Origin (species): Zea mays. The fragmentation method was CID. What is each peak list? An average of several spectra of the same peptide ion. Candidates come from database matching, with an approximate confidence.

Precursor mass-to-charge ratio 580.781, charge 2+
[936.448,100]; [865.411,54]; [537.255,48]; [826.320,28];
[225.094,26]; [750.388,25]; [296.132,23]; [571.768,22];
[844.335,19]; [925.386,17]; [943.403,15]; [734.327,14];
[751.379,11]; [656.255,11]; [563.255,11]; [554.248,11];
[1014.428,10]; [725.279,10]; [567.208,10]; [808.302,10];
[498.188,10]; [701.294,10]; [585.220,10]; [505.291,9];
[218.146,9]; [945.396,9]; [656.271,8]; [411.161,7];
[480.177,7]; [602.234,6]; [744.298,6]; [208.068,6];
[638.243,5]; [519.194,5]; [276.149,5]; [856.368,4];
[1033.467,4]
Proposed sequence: SHADSSASTVAK
Confidence: very high
Mods: none; Formula: C46H77N15O20; Theoretical neutral mass: 1159.5469 Da
Peaks accounted for:
y10: 936.448
y9: 865.411
y11(2+): 537.255
b9-18: 826.320
b2: 225.094
y8: 750.388
b3: 296.132
precursor-18(2+): 571.768
b9: 844.335
b10-18: 925.386
b10: 943.403
b7: 656.255
b11: 1014.428
b8-18: 725.279
b6-18: 567.208
b5: 498.188
b6: 585.220
y5: 505.291
y2: 218.146
b4: 411.161
b5-18: 480.177
b7-18: 638.243